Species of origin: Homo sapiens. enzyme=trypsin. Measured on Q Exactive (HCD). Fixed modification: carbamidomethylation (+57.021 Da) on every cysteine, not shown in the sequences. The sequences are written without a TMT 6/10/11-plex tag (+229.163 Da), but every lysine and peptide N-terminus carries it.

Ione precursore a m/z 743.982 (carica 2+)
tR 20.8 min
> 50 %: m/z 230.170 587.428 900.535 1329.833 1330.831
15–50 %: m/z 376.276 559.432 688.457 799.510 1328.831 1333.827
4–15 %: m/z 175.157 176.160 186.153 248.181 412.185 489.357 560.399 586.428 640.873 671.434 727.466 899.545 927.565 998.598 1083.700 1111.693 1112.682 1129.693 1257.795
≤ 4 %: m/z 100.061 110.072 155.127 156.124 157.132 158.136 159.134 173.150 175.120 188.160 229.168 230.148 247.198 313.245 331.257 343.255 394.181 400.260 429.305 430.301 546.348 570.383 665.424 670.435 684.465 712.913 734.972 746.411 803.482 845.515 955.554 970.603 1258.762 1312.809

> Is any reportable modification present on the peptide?
No, there is none to report.

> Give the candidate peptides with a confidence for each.
- KPDQAIK [0.99]

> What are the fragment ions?
230.170 = tag ion; 376.276 = y1; 412.185 = PDQA internal; 489.357 = y2; 559.432 = a1; 560.399 = y3; 587.428 = b1; 671.434 = y4-NH3; 688.457 = y4; 734.972 = parent-H2O++; 799.510 = b3; 803.482 = y5; 900.535 = y6; 927.565 = b4; 970.603 = a5; 998.598 = b5; 1111.693 = b6

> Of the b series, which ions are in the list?
b1, b3, b4, b5 and b6.

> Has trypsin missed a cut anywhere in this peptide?
None.

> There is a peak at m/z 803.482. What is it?
For m/z 803.482, the assignment is y5: the last 5 residues (DQAIK), charge 1+.